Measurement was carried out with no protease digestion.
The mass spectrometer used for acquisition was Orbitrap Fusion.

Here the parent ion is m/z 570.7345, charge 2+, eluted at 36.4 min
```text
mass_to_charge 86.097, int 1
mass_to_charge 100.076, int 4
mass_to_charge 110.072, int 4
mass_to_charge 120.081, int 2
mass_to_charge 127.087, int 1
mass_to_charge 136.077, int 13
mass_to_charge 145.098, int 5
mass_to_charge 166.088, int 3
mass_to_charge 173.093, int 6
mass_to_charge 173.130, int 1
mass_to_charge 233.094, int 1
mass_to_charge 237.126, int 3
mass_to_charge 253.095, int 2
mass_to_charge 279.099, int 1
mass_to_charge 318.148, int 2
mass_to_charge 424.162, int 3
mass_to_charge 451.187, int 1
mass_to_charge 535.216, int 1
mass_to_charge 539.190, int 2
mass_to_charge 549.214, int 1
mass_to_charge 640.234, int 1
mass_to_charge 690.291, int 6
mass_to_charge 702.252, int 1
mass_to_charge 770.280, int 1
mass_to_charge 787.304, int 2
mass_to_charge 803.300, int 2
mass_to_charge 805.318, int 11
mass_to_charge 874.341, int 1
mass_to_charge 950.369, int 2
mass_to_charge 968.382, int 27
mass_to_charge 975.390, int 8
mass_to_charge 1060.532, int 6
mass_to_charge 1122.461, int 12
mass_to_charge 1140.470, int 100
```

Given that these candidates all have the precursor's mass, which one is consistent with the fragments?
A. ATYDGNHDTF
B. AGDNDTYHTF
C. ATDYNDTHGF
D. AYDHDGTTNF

Option A.

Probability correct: 0.99
Identified fragments:
* 110.07 = H immonium
* 120.08 = F immonium
* 136.08 = Y immonium
* 145.10 = a2
* 166.09 = y1
* 173.09 = b2
* 318.15 = b3-H2O
* 424.16 = int DGNH
* 451.19 = b4
* 535.22 = y9²⁺
* 690.29 = y6
* 787.30 = y7-H2O
* 805.32 = y7
* 874.34 = b8
* 950.37 = y8-H2O
* 968.38 = y8
* 975.39 = b9
* 1140.47 = parent